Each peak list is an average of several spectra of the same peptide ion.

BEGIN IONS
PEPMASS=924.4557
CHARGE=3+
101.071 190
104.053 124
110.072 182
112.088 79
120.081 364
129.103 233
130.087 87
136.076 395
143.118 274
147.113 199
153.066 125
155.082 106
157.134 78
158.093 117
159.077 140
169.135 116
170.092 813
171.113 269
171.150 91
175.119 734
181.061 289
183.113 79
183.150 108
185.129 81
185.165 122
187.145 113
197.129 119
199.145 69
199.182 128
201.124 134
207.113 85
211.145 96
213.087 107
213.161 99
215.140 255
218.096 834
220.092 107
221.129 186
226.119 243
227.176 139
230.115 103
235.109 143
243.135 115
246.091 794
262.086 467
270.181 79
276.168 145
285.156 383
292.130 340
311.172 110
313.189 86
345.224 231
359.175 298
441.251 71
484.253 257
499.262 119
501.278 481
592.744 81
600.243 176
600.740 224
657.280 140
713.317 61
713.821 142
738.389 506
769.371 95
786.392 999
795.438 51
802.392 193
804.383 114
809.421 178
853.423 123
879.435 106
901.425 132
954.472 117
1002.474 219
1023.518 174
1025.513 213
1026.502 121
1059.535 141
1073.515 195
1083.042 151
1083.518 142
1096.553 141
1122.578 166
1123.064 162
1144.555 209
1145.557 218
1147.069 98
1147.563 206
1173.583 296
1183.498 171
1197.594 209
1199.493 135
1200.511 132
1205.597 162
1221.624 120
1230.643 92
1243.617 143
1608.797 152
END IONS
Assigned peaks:
- immonium Q, 101.071
- immonium M, 104.053
- immonium R-17, 112.088
- y1-17, 158.093
- y1, 175.119
- a2, 218.096
- b2, 246.091
- int(VVA), 270.181
- y2, 276.168
- b3, 359.175
- y4-17, 484.253
- y4, 501.278
- y7-17, 769.371
- y7, 786.392
- y8, 901.425
- y9, 1002.474
- y10, 1073.515
- y11, 1144.555
- y11 M+1, 1145.557
- y12, 1243.617
Possible identities:
#1 NMIT[Acetyl]GAAQMDGAILVVAATDGPMPQTR - 0.90
Explained intensity: 32%

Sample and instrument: Biological source: Escherichia coli. The method of fragmentation was HCD.